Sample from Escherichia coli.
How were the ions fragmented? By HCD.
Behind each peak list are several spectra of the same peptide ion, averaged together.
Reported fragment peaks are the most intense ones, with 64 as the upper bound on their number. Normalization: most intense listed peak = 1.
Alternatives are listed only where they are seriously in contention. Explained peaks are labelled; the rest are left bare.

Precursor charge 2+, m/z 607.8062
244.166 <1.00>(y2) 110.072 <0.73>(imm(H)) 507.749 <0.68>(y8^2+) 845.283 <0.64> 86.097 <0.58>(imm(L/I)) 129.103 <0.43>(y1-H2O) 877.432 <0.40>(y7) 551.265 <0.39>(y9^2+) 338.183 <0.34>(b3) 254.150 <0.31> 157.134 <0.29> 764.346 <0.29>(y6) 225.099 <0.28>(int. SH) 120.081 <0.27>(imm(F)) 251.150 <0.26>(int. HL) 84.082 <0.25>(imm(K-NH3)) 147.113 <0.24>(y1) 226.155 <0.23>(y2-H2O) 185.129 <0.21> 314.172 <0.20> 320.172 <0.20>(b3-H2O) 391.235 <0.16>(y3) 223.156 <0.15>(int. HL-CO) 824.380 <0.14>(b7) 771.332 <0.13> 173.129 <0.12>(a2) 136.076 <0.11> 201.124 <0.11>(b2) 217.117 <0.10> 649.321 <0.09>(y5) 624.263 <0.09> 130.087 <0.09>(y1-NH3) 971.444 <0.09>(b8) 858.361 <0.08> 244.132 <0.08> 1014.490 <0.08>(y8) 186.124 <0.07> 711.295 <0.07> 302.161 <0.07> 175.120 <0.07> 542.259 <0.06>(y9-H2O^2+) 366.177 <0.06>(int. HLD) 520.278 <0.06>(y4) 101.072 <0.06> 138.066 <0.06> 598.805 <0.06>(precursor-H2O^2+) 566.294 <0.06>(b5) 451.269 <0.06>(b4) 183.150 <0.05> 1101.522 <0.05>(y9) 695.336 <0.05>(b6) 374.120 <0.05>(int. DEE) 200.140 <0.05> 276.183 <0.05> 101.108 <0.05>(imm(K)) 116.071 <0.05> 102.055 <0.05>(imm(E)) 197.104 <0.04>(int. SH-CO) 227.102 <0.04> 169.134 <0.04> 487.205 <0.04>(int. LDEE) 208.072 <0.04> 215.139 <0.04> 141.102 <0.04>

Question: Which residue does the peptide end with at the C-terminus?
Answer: Lysine [K].

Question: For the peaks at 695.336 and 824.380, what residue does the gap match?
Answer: It works out to 129.044, which fits glutamate (E) (residue mass 129.043).

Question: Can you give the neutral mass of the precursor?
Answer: From (m/z − 1.00728) × 2 we get 1213.598 Da.

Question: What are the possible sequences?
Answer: ISHLDEEFPK - 0.99

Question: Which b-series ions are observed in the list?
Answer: b2, b3, b4, b5, b6, b7 and b8.

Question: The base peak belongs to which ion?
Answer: The ion y2 accounts for m/z 244.166: the last 2 residues (PK), charge 1+.